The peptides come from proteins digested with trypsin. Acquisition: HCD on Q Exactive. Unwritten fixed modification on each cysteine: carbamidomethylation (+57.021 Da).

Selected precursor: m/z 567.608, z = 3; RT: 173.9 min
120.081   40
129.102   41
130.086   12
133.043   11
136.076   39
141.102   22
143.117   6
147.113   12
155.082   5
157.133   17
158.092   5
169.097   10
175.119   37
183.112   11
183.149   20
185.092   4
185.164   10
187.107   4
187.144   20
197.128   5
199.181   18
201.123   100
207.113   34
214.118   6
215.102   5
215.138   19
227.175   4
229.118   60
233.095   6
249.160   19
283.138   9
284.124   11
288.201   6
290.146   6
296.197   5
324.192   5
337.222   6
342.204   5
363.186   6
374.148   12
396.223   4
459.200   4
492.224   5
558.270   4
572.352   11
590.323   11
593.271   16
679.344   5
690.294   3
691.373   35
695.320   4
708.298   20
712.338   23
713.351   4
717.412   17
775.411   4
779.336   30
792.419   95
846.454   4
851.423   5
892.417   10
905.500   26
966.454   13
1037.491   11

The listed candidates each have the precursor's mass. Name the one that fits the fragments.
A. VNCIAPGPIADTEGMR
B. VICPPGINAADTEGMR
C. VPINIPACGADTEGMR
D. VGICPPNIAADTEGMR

The answer is A. b and y ions that find a matching peak: 10 for A, 6 for B, 7 for C and 6 for D.

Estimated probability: 0.99
What each peak is: y1 at 175.12, y4 at 492.22, y5 at 593.27, y6 at 708.30, y7 at 779.34, y8 at 892.42, b2 at 214.12, b3 at 374.15, b5 at 558.27, b7 at 712.34, y1-NH3 at 158.09, y6-H2O at 690.29, b7-NH3 at 695.32, Imm-C(cam) at 133.04
Likely interfering peptide: DLITTNLTSR, charge 2, m/z 567.31; its peaks: b2 at 229.12, b3 at 342.20, y5 at 590.32, y6 at 691.37, y7 at 792.42, y8 at 905.50